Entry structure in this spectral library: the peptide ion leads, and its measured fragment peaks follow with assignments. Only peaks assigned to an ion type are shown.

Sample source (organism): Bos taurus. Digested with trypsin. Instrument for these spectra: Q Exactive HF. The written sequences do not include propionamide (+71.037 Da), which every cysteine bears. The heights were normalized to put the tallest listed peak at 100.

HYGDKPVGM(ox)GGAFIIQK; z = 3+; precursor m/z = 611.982
129.102 100 y1-H2O
130.086 30 y1-NH3
136.075 25 imm Y
147.113 53 y1
169.134 28 int(PV-CO)
197.130 12 int(PV)
242.149 24 int(IQ)
257.161 48 y2-H2O
258.144 73 y2-NH3
273.135 83 a2
275.171 39 y2
301.129 73 b2
349.667 19 b6^2
388.255 32 y3
399.198 16 b7^2
473.176 18 b4
590.650 32 precursor-CH4SO^3
593.768 35 b12^2
601.271 23 b5
658.301 22 b13-H2O^2
667.303 97 b13^2
715.337 15 b14-NH3^2
723.843 38 b14^2
767.405 34 y15^2
816.944 17 y16-CH4SO^2
833.481 27 y8
848.936 25 y16^2
849.441 29 y16^2 isotope
973.537 18 y10-CH4SO
1037.545 18 y10
1169.661 16 y12-CH4SO
Certainty: confident, 99%

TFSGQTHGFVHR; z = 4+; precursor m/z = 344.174
101.071 21 imm Q
110.071 33 imm H
117.066 11 int(SG-CO)
120.081 100 imm F
145.061 13 int(SG)
158.094 5 y1-NH3
175.119 45 y1
186.088 8 int(GQ)
195.089 5 int(HG)
221.104 5 int(TH-H2O)
221.128 80 a2
239.113 7 int(TH)
249.124 9 b2
308.172 6 y5^2
312.177 16 y2
376.700 24 y6^2
411.245 10 y3
427.225 11 y7^2
482.249 8 y8-H2O^2
482.739 17 y8-NH3^2
510.761 5 y9-H2O^2
511.252 10 y9-NH3^2
519.763 22 y9^2
558.314 8 y4
563.282 11 y10^2
615.336 42 y5
752.394 13 y6
853.442 7 y7
Certainty: confident, 99%

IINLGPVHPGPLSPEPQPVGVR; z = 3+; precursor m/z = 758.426
158.093 7 y1-NH3
175.119 25 y1
199.108 6 int(PE-CO)
199.180 73 a2
200.139 14 int(IN-CO)
201.124 7 int(LS)
226.119 9 int(PQ)
227.104 6 int(PE)
227.175 32 b2
228.134 20 int(IN)
341.218 44 b3
353.218 8 int(PVGV)
376.724 18 y7^2
391.208 15 int(GPVH)
527.330 17 y5
715.393 19 y14^2
752.438 49 y7
774.914 11 y15-H2O^2
783.916 8 y15^2
881.980 20 y17^2
882.484 24 y17^2 isotope
910.494 66 y18^2
967.043 26 y19^2
978.535 29 y9
1015.555 17 y20-NH3^2
1024.055 100 y20^2
1065.574 11 y10
1080.599 6 y21^2
1081.101 11 y21^2 isotope
1275.694 7 y12
1332.725 7 y13
1429.785 63 y14
Certainty: probable, 90%

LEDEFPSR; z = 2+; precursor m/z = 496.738
70.066 11 imm P
84.045 5 imm E-H2O
86.097 100 imm L/I
102.055 9 imm E
120.081 5 imm F
175.119 8 y1
215.139 55 a2
217.082 2 int(ED-CO)
243.134 24 b2
245.077 5 int(ED)
342.176 8 y3-NH3
358.161 6 b3
359.203 23 y3
506.272 21 y4
617.306 3 y5-H2O
635.311 21 y5
750.339 50 y6
861.371 3 y7-H2O
879.381 13 y7
Certainty: confident, 99%